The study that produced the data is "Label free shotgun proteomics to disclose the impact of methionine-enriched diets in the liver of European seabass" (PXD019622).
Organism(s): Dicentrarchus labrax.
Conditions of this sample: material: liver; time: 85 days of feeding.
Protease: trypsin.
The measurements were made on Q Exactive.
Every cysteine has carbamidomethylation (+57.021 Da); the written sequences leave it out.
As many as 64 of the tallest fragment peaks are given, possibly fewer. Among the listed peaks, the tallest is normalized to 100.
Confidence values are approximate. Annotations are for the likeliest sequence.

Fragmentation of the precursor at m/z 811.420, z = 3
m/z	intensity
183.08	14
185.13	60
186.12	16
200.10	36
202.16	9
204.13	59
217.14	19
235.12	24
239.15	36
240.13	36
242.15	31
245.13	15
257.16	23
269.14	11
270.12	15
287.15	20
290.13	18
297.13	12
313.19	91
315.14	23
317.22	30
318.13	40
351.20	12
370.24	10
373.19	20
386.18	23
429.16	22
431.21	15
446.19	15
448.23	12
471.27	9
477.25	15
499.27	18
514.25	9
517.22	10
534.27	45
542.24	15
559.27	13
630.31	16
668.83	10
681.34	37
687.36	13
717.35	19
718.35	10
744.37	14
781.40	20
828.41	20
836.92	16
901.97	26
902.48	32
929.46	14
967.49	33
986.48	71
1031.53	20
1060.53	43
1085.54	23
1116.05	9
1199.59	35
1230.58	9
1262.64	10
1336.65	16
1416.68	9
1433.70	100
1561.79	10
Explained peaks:
* 185.13 = b_2
* 186.12 = y_2-H2O
* 200.10 = internal AQ
* 204.13 = y_2
* 217.14 = internal MI-CO
* 235.12 = internal PH
* 242.15 = internal IQ
* 245.13 = internal MI
* 257.16 = internal QK
* 287.15 = internal QW-CO
* 290.13 = internal WM-CO
* 313.19 = b_3
* 315.14 = internal QW
* 317.22 = y_3
* 318.13 = internal WM
* 370.24 = internal IQK
* 373.19 = internal MIQ
* 386.18 = internal AQW
* 431.21 = internal WMI
* 446.19 = internal QWM
* 448.23 = internal PHNV
* 471.27 = a_4
* 477.25 = y_4
* 499.27 = b_4
* 517.22 = internal AQWM
* 534.27 = y_5
* 559.27 = internal QWMI
* 630.31 = b_5
* 668.83 = y_12++
* 681.34 = y_6
* 717.35 = y_13++
* 781.40 = y_14++
* 828.41 = y_7
* 836.92 = y_15-NH3++
* 901.97 = y_16++
* 902.48 = y_16++ iso1
* 929.46 = y_8
* 967.49 = y_17++
* 986.48 = y_9
* 1060.53 = y_18++
* 1085.54 = y_10
* 1116.05 = y_19-NH3++
* 1199.59 = y_11
* 1336.65 = y_12
* 1416.68 = y_13-NH3
* 1433.70 = y_13
* 1561.79 = y_14
Sequences that fit:
1) IAQWMIQKPHNVGTFFGCIGK	high, 99%
Theoretical neutral mass: 2431.2293 Da
Bond coverage: 17 of 20
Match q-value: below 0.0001
Measured neutral mass: 2431.238 Da